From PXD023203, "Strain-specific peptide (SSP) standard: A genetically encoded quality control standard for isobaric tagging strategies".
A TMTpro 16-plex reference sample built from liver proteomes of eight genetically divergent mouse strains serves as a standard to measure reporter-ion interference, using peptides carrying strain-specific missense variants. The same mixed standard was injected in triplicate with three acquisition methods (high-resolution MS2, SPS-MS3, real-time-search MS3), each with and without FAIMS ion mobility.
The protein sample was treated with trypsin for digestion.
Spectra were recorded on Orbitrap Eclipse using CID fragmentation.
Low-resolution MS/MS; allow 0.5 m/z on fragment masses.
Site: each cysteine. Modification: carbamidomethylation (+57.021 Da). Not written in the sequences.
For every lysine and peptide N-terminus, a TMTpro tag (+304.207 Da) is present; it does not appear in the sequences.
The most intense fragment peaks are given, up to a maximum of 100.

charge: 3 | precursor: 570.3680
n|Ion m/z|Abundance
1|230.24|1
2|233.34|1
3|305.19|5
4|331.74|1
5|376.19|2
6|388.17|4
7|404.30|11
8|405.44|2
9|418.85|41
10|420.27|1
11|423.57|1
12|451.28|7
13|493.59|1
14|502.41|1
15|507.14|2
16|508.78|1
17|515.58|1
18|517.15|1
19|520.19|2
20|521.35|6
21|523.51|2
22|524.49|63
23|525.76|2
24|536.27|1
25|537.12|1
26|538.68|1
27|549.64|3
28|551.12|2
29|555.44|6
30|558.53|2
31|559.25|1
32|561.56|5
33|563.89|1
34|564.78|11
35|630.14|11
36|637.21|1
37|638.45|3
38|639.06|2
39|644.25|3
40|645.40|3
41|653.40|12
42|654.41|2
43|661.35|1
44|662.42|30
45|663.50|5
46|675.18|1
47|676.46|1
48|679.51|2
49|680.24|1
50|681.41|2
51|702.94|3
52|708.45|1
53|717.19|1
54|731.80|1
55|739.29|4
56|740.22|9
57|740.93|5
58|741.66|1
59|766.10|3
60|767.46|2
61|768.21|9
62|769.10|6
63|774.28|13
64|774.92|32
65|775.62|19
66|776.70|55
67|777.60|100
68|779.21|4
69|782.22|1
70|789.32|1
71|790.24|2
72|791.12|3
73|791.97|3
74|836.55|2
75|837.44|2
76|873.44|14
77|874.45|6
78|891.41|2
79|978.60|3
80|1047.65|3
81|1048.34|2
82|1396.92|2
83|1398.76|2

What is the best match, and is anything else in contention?
VKPNPNK, probability 98%

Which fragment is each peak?
a1 376.19; b1 404.30; b1 isotope 405.44; b2++ 418.85; y1 451.28; b4++ 524.49; b6++ 630.14; y6++ 653.40; y3 662.42; y3 isotope 663.50; y5 873.44; y5 isotope 874.45; b4 1047.65

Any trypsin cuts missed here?
No site was missed.

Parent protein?
Tyrosine aminotransferase (Tat, Q8QZR1), residues 65 to 71.

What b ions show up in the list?
b1, b2, b4 and b6.